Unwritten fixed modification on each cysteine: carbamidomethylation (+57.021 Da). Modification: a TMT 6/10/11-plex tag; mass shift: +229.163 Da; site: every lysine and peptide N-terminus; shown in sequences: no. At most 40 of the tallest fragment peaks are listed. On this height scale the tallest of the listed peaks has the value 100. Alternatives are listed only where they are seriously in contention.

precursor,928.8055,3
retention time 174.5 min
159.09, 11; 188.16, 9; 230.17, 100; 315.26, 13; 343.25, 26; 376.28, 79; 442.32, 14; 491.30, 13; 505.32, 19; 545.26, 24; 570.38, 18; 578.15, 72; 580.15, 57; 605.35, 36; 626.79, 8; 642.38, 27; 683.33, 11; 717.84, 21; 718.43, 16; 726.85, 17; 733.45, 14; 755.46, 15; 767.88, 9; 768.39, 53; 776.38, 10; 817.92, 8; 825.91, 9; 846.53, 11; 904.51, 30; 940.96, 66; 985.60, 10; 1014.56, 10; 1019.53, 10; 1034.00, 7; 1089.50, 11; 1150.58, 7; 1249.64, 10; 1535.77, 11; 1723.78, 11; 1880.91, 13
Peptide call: LVQYLRECEDVMDWINDK (99%)
PTMs: only the fixed ones
Monoisotopic mass: 2783.4028 Da
Precursor mass error: -2.9 ppm
Matched intensity: 63%
Cleavages seen: 13 of 17
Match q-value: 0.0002
Measured neutral mass: 2783.395 Da
Order taken from the database: R6-D10
Peak annotations: 376.28 [y1], 491.30 [y2], 605.35 [y3], 718.43 [y4], 904.51 [y5], 1019.53 [y6], 1150.58 [y7], 1249.64 [y8], 343.25 [b1], 442.32 [b2], 570.38 [b3], 733.45 [b4], 846.53 [b5], 1535.77 [b10], 768.39 [b10^2], 817.92 [b11^2], 1880.91 [b13], 940.96 [b13^2], 1034.00 [b14^2], 985.60 [b6-NH3], 315.26 [a1], 159.09 [immonium W], 230.17 [intact tag]

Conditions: Species: Homo sapiens. The sample: material: lung tissue; clinical group: never-smoker lung adenocarcinoma without EGFR or ALK alteration; extract: tryptic peptides, high-pH reversed-phase fraction, global proteome; fraction: 21. Proteins were proteolysed with trypsin. Mass spectrometer: Q Exactive. Fragmentation method: HCD.